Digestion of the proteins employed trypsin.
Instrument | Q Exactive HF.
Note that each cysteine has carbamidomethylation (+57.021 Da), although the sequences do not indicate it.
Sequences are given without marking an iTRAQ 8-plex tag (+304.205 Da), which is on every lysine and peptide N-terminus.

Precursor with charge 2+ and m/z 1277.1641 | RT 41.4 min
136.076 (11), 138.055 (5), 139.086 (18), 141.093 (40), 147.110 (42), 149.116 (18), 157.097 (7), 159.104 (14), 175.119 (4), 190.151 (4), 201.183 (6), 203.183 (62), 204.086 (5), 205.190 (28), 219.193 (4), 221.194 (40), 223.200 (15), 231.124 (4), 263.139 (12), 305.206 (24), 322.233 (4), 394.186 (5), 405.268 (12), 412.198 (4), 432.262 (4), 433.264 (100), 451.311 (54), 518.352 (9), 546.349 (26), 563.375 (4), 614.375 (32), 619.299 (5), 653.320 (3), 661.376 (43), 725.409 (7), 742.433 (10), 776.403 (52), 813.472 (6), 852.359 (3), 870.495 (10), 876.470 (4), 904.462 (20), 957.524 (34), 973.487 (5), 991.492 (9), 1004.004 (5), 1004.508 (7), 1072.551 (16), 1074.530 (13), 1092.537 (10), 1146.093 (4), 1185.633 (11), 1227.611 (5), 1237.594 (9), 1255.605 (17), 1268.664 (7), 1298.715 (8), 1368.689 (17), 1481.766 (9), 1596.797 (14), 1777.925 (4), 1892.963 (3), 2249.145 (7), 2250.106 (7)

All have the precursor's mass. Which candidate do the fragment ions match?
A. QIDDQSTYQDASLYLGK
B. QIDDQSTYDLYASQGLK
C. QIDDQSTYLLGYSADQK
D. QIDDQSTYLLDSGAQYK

Option D. Counting the matched b and y ions gives 13 for A, 13 for B, 17 for C and 22 for D.

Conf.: 99%
Peak identities:
- 136.076: imm Y
- 405.268: a1
- 433.264: b1
- 451.311: y1
- 518.352: a2
- 546.349: b2
- 614.375: y2
- 661.376: b3
- 725.409: y3-NH3
- 742.433: y3
- 776.403: b4
- 813.472: y4
- 870.495: y5
- 876.470: a5
- 904.462: b5
- 957.524: y6
- 973.487: b6-H2O
- 991.492: b6
- 1072.551: y7
- 1074.530: b7-H2O
- 1092.537: b7
- 1185.633: y8
- 1227.611: a8
- 1237.594: b8-H2O
- 1255.605: b8
- 1298.715: y9
- 1368.689: b9
- 1481.766: b10
- 1596.797: b11
- 1777.925: y13
- 1892.963: y14